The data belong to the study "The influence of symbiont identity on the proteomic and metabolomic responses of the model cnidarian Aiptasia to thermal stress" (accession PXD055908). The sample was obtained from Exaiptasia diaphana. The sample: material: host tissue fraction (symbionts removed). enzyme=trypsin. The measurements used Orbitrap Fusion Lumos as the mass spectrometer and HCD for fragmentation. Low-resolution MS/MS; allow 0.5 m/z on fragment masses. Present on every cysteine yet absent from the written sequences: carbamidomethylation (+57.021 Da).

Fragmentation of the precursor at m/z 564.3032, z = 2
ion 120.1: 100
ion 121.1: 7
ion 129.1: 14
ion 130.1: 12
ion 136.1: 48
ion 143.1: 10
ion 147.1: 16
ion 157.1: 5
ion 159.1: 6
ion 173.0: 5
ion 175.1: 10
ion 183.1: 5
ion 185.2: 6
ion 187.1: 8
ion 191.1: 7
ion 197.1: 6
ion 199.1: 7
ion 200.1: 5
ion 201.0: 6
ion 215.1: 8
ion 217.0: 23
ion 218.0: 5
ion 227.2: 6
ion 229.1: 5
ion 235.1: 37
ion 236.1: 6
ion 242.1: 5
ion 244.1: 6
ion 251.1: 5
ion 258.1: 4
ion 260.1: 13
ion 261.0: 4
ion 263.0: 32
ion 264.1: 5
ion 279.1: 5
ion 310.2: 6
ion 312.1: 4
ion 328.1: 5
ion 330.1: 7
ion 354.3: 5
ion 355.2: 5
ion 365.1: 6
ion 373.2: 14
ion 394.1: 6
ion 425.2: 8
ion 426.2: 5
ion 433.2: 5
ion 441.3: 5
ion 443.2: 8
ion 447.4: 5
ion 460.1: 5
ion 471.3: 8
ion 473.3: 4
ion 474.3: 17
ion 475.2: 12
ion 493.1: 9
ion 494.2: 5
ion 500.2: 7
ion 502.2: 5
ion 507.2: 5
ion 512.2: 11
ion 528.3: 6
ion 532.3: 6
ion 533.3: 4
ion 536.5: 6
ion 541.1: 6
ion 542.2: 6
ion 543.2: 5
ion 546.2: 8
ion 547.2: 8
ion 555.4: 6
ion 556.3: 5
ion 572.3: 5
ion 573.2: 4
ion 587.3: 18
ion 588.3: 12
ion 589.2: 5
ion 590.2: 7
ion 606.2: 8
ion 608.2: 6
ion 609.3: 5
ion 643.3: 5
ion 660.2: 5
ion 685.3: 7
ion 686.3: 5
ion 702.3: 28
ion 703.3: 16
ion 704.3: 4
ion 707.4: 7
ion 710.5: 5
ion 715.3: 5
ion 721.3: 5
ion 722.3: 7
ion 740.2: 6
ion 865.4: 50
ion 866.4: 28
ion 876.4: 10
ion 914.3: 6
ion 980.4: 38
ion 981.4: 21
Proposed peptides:
1. FDYDITLLK: confident
Elemental formula: C54H82N10O16 | Calculated mass: 1126.5910 Da | Matched intensity: 37% | Cleavages seen: 8 of 8 | Protein match: Peptidase S1 domain-containing protein (A0A913XZD4)
Annotated peaks:
865.4	y7
136.1	Imm-Y
980.4	y8
235.1	a2
263.0	b2
702.3	y6
866.4	y7 M+1
587.3	y5
474.3	y4
703.3	y6 M+1
147.1	y1
129.1	y1-H2O
373.2	y3
260.1	y2
541.1	b4
242.1	y2-H2O